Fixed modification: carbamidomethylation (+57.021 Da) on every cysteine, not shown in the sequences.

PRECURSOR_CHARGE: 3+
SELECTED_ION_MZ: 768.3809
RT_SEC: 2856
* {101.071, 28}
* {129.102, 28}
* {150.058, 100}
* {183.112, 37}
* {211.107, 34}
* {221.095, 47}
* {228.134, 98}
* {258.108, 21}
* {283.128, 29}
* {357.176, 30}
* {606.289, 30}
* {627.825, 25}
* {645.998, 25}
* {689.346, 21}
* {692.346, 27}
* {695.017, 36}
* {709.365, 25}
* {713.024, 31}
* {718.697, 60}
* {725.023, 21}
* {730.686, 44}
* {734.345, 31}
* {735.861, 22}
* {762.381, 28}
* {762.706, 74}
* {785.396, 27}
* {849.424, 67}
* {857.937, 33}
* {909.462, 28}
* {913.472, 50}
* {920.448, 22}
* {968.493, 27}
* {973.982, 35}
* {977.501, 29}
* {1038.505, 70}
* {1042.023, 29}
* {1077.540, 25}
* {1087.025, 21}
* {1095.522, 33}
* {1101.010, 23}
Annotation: [(150.058, "y1"), (221.095, "y2"), (606.289, "y5"), (734.345, "y6"), (920.448, "y8"), (909.462, "y15^2+"), (973.982, "y16^2+"), (1038.505, "y17^2+"), (1095.522, "y18^2+"), (730.686, "y18^3+"), (228.134, "b2"), (357.176, "b3"), (627.825, "b10^2+"), (692.346, "b11^2+"), (735.861, "b12^2+"), (785.396, "b13^2+"), (849.424, "b14^2+"), (913.472, "b15^2+"), (977.501, "b16^2+"), (1042.023, "b17^2+"), (1077.540, "b18^2+"), (211.107, "b2-NH3"), (968.493, "b16-H2O^2+"), (762.381, "precursor-H2O^3+"), (762.706, "precursor-NH3^3+"), (258.108, "int(QE)"), (101.071, "Q immonium")]
Putative peptide: LNEENLRKQEESVQKQEAM
P(correct): 99%
Calculated monoisotopic mass: 2302.1223 Da
Termini: one end was not made by the enzyme
Order not shown by the fragments: N5-E10

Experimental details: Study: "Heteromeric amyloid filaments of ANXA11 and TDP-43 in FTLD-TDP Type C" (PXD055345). The sample analysed here came from Homo sapiens. The sample: material: prefrontal cortex, sarkosyl-insoluble filament extract; clinical group: FTLD-TDP type C; extract: sarkosyl-insoluble, chymotrypsin digest; fraction: 1. Proteins were cut into peptides with chymotrypsin. Instrument = Q Exactive Plus; fragmentation = HCD.